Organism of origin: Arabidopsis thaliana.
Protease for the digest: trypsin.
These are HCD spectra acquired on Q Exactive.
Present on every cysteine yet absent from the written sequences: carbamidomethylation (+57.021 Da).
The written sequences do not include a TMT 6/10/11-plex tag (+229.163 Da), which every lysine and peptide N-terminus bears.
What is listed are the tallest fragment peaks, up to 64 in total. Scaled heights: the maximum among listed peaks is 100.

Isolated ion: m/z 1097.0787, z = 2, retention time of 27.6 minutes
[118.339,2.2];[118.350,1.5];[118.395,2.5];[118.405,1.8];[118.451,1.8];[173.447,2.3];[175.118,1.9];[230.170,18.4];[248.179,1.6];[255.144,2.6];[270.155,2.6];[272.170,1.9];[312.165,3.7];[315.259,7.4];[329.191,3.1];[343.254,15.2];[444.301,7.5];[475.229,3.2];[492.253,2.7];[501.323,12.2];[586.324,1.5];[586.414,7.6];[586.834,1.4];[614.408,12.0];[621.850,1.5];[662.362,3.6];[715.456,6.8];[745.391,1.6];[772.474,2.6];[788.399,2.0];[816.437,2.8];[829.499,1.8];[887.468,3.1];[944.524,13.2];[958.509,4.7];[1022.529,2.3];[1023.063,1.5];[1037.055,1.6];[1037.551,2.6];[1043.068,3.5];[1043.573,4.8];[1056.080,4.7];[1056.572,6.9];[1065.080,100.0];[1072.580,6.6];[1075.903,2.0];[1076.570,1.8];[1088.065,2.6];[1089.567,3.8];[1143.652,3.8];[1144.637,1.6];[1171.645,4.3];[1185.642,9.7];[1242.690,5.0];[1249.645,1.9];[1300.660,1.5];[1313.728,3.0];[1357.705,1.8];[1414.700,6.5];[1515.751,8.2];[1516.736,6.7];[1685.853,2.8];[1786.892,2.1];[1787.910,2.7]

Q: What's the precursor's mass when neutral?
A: 2192.143 Da, i.e. (m/z − 1.00728) × 2.

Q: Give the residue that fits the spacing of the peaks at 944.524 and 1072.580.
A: The separation is 128.056, consistent with glutamine (Q) at residue mass 128.059.

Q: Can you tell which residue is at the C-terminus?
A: Arginine, i.e. R.

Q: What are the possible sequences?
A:
#1 LTGITGGDQVAAAM[+15.9949]GIYGPR: secure, 99%

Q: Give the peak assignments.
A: 175.12 is y(1); 230.17 is intact tag; 255.14 is y(2)-NH3; 272.17 is y(2); 312.17 is y(3)-NH3; 315.26 is a(1); 329.19 is y(3); 343.25 is b(1); 444.30 is b(2); 475.23 is y(4)-NH3; 492.25 is y(4); 501.32 is b(3); 586.41 is a(4); 614.41 is b(4); 662.36 is y(6); 715.46 is b(5); 772.47 is b(6); 816.44 is y(8)-CH4SO; 829.50 is b(7); 887.47 is y(9)-CH4SO; 944.52 is b(8); 958.51 is y(10)-CH4SO; 1065.08 is precursor-CH4SO++; 1072.58 is b(9); 1088.07 is precursor-H2O++; 1143.65 is a(10); 1171.65 is b(10); 1185.64 is y(12)-CH4SO; 1242.69 is b(11); 1249.65 is y(12); 1300.66 is y(13)-CH4SO; 1313.73 is b(12); 1414.70 is y(15)-CH4SO; 1515.75 is y(16)-CH4SO; 1685.85 is y(18)-CH4SO

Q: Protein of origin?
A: Sedoheptulose-1,7-bisphosphatase, chloroplastic (At3g55800, P46283), residues 203 to 222.

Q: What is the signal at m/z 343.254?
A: The peak at m/z 343.254 belongs to b(1), i.e. the first residue (L), charge 1+.